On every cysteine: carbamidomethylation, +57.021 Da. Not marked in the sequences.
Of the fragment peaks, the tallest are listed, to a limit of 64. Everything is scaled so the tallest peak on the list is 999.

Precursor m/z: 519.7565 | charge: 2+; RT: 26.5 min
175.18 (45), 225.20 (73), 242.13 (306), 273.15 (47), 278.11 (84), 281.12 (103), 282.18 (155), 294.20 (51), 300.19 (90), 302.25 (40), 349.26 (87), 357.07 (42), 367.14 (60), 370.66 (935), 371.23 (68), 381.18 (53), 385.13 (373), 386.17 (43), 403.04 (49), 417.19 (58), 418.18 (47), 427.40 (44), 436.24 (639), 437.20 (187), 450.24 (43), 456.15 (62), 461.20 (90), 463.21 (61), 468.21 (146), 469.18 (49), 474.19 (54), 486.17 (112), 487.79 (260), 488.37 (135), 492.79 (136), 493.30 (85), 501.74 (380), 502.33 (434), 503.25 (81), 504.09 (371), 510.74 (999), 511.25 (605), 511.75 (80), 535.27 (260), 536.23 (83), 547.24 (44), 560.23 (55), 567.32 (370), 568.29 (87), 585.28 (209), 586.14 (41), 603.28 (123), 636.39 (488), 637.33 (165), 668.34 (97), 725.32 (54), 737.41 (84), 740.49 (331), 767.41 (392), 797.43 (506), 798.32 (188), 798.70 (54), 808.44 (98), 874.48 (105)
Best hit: ETATTVSAMK (secure)
Molecular formula: C42H75N11O17S
Calculated monoisotopic mass: 1037.5063 Da
Precursor error: -7.6 ppm
Explained intensity: 38%
Bonds covered: 7 of 9
Taxon: Prymnesium parvum
Fragment ions: 278.11: y2, 302.25: b3, 349.26: y3, 385.13: b4-18, 403.04: b4, 436.24: y4, 437.20: y4 isotope, 486.17: b5-18, 504.09: b5, 510.74: precursor-18^2+, 535.27: y5, 536.23: y5 isotope, 585.28: b6-18, 586.14: b6-18 isotope, 603.28: b6, 636.39: y6, 637.33: y6 isotope, 737.41: y7, 808.44: y8

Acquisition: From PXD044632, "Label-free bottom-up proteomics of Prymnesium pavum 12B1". Species sampled: Prymnesium parvum. Conditions of this sample: strain: 12B1; material: lyophilized cell pellet; extract: tryptic peptides (urea/SDS lysate). Proteins were cut into peptides with trypsin. Acquisition details: instrument Orbitrap Fusion, fragmentation CID. Fragment masses are of low resolution, good to about 0.5 m/z.